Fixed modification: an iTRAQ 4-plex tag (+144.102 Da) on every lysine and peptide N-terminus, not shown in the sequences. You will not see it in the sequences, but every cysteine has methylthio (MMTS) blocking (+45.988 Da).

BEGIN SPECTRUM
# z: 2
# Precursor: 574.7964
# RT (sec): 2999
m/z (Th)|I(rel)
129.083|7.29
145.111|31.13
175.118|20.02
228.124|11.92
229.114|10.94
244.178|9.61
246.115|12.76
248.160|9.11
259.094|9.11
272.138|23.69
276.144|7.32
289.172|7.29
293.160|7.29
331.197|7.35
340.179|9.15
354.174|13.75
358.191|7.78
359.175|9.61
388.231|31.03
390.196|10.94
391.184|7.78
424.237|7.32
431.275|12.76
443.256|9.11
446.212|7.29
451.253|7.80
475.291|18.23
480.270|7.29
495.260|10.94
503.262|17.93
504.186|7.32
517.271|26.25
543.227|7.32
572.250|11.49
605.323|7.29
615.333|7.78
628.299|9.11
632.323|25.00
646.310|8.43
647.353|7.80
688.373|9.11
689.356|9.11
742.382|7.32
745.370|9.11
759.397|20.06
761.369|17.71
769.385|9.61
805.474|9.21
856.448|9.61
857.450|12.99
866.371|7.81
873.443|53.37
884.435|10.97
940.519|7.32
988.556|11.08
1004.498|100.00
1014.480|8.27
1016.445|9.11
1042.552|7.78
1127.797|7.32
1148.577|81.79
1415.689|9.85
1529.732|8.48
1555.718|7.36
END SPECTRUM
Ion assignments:
175.118,y1
388.231,y3
517.271,y4
646.310,y5
759.397,y6
873.443,y7
390.196,b2
632.323,b4
761.369,b5
272.138,y2-NH3
628.299,y5-H2O
742.382,y6-NH3
475.291,a3
145.111,cleaved tag
Peptide matches:
  MNLEEVNR [99%]
PTMs: only the fixed ones | Chemical formula: C44[13C]3H81N14[15N]O16S | Mass error: +0.4 ppm | Source protein: Octaprenyl diphosphate synthase (DN052_10795, A0A2W1K2D7) | Taxon: Acidithiobacillus ferrooxidans | Observed mass: 1147.578 Da

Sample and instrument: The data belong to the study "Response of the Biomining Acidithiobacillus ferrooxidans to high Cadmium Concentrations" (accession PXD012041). Sample origin: Acidithiobacillus ferrooxidans ATCC 53993. The study asks how the biomining acidophile Acidithiobacillus ferrooxidans ATCC 53993 copes with high cadmium concentrations. Cells grown without cadmium, cells adapted to 100 mM CdSO4 and cells given a 60 min shock in 75 mM CdSO4 were compared by iTRAQ 4-plex quantitative proteomics. The three labelled samples were pooled into one mix, which was injected three times as technical replicates. Sample details: strain: ATCC 53993; material: cells; itraq mix: control (114), adapted to 100 mM CdSO4 (115), 60 min shock in 75 mM CdSO4 (116). The proteins were cleaved with trypsin. Recorded on TripleTOF 5600.